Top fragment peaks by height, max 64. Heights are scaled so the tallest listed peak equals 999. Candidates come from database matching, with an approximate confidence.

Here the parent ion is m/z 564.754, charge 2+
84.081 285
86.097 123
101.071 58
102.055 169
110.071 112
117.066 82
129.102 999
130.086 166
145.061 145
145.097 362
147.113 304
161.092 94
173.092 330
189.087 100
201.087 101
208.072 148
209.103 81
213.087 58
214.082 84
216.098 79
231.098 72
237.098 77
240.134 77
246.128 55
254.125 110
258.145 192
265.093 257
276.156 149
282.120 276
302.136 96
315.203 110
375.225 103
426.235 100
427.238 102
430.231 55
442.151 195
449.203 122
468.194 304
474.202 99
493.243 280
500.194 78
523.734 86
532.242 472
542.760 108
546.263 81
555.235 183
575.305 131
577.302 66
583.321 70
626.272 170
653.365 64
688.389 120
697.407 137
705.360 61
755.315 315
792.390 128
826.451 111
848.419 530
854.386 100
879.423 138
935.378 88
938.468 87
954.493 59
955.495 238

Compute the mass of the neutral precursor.
1127.493 Da. Working: subtract the proton mass 1.00728 from the m/z, then multiply by 2.

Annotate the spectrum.
  147.113 y1+
  276.156 y2+
  575.305 y5+
  688.389 y6+
  848.419 y7+
  129.102 y1-H2O+
  130.086 y1-NH3+
  258.145 y2-H2O+
  84.081 imm(K-NH3)
  86.097 imm(L/I)
  102.055 imm(E)

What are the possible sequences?
LS[+79.9663]C[+57.0215]IIDAEK
Conf.: 99%
Alternatives: none in contention

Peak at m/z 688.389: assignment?
m/z 688.389, ion y6+, the last 6 residues (IIDAEK), charge 1+.

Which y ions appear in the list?
y1, y2, y5, y6 and y7.